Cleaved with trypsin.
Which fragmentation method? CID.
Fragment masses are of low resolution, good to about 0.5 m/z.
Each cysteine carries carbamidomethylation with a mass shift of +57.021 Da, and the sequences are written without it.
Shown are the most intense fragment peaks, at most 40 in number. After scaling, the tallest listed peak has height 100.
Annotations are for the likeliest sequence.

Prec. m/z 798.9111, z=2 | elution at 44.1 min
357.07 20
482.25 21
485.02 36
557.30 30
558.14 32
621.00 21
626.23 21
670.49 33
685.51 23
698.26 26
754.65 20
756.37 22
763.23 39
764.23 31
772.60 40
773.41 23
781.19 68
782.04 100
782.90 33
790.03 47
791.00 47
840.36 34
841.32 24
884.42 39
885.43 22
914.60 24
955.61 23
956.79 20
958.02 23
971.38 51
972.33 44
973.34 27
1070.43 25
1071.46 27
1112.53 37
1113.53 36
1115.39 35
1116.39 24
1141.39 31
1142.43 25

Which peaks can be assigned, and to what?
y4 482.25; y7 +TQE 840.36; y8 +M 971.38; y9 +V 1070.43; y10 +A 1141.39; y11^2 +V 621.00; y12^2 +E 685.51; b3 +NLE 357.07; b6 +VAV 626.23; b10 1115.39; precursor-H2O^2 790.03; b10 13C 1116.39; y10 13C 1142.43

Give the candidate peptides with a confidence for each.
NLEVAVMTQEHGLR
How sure: very strong, 99%
Next best: n/a

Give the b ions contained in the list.
b3, b6 and b10.

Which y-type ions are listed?
y4, y7, y8, y9, y10, y11 and y12.

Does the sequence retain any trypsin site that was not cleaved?
Zero.